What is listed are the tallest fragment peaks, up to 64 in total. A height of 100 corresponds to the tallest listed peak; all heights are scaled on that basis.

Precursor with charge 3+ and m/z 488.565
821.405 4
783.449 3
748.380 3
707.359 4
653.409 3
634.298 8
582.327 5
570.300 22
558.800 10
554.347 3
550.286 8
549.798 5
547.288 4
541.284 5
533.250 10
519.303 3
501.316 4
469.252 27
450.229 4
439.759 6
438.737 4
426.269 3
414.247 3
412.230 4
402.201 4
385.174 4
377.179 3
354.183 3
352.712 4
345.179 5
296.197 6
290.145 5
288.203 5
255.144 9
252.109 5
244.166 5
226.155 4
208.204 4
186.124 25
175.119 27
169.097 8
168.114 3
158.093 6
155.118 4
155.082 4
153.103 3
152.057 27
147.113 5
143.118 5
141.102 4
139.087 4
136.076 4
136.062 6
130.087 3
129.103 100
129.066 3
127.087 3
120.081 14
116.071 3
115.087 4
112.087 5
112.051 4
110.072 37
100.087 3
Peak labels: imm. H (110.072); imm. R-NH3 (112.087); y1-NH3 (158.093); b2-H2O (168.114); b2-NH3 (169.097); y1 (175.119); b2 (186.124); b3-H3PO4 (255.144); y7-H2O^2 (377.179); y4-CH4SO (412.230); y5-CH4SO (469.252); y5 (533.250); y10-H2O^2 (547.288); y6-CH4SO (570.300); y6 (634.298); y7-CH4SO (707.359); y8-CH4SO (821.405)
Best match: GKS(ph)LLNHTGGPM(ox)R (0.50); or GKSLLNHT(ph)GGPM(ox)R (0.45)
The doubt is over which residue is modified.

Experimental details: The sample was obtained from Neurospora crassa. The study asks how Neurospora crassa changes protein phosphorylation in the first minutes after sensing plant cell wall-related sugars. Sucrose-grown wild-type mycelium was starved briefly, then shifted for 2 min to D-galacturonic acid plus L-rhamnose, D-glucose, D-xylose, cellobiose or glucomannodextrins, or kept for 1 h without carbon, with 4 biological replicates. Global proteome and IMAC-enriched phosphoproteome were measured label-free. Sample conditions: strain: FGSC 2489; genotype: wild type; medium: Vogel's salts, pre-grown on 2% sucrose; treatment: D-xylose; dose: 2 mM; time: 2 minute; extract: IMAC phosphopeptide enrichment. Digestion of the proteins employed trypsin. Instrument of acquisition: Q Exactive.